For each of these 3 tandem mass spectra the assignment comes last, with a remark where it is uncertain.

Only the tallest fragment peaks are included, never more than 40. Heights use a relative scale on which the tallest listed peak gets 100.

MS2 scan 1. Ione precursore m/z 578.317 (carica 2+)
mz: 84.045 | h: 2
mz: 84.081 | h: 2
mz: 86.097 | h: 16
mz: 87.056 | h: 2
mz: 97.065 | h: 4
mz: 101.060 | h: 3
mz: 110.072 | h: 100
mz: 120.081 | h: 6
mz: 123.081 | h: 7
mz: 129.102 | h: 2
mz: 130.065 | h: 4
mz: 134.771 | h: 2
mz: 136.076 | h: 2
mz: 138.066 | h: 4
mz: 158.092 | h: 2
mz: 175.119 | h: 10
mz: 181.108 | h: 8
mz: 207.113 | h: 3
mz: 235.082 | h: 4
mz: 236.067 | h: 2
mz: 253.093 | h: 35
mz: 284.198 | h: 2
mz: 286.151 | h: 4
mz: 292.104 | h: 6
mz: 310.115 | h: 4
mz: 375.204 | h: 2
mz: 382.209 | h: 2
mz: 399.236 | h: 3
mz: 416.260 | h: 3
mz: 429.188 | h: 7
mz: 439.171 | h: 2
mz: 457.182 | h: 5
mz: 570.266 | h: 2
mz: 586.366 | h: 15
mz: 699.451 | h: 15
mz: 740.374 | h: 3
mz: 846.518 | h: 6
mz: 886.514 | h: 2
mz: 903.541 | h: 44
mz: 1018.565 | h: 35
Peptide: HN(deam)GFLGILQR, probability 0.99
Explained intensity: 88%; Observed mass: 1154.619 Da
Fragment assignments: {"y1": 175.119, "y3": 416.260, "y5": 586.366, "y6": 699.451, "y7": 846.518, "y8": 903.541, "y9": 1018.565, "b2": 253.093, "b3": 310.115, "b4": 457.182, "b5": 570.266, "b7": 740.374, "y1-NH3": 158.092, "y2-NH3": 286.151, "y3-NH3": 399.236, "y8-NH3": 886.514, "b2-H2O": 235.082, "b2-NH3": 236.067, "b3-H2O": 292.104, "b4-H2O": 439.171, "a4": 429.188, "int LGI": 284.198, "int GFLG": 375.204, "imm Q-NH3": 84.045, "imm L/I": 86.097, "imm H": 110.072, "imm F": 120.081}

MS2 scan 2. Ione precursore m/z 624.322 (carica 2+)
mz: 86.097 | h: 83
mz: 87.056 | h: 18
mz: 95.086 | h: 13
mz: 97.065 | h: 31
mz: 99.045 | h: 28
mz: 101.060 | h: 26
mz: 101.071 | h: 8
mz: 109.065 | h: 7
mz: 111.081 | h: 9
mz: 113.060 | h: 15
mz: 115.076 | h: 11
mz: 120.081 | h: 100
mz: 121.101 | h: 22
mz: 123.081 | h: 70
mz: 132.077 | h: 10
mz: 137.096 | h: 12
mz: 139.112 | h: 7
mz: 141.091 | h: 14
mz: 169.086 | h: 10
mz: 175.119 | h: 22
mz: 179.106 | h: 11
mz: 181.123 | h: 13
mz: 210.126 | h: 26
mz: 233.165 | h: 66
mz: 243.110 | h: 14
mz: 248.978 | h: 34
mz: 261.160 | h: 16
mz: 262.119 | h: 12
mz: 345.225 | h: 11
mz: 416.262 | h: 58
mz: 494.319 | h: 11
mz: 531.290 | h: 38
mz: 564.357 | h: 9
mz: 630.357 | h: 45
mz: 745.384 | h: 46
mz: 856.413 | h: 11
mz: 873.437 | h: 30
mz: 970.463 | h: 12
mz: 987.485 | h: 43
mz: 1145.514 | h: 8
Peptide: none found
Observed mass: 1246.629 Da

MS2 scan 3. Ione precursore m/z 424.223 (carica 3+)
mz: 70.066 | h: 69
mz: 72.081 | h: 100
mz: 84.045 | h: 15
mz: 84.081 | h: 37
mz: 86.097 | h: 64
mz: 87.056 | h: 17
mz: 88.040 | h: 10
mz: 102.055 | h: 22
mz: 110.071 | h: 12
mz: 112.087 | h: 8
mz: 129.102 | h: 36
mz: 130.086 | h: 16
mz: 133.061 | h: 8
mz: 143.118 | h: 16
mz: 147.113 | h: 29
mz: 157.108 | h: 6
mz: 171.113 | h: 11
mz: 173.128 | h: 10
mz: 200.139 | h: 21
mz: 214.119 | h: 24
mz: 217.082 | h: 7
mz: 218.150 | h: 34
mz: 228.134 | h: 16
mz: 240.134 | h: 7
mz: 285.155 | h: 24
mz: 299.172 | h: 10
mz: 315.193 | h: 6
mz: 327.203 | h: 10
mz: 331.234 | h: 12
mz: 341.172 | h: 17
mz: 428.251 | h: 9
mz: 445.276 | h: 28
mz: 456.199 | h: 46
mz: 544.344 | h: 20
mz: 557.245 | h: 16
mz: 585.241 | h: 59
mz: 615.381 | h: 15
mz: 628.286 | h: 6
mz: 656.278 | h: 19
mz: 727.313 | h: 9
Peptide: AAAAAAPEDAGARK as its M+1 isotope, probability 0.30 / SEESIKSYISK, probability 0.15
The evidence is split between these peptides.
Observed mass: 1269.647 Da (M+1 peak)
Fragment assignments for the first candidate: {"y1": 147.113, "b3": 214.119, "b4": 285.155, "y1-H2O": 129.102, "y1-NH3": 130.086, "imm P": 70.066, "imm E-H2O": 84.045, "imm K-NH3": 84.081, "imm D": 88.040, "imm E": 102.055, "imm R-NH3": 112.087}

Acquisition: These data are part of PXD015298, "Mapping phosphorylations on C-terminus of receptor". Sample from Spodoptera frugiperda. The study maps phosphorylation sites on the C-terminal tail of the engineered receptor β2V2R, a GPCR in complex with beta-arrestin, produced in insect cells. Gel bands of the receptor were digested and analysed to find the phosphorylation states of C-terminal peptides. Cleavage enzyme: trypsin. Acquired on Q Exactive HF. Where isotope peaks gave a fragment's charge, it was converted to its singly charged m/z.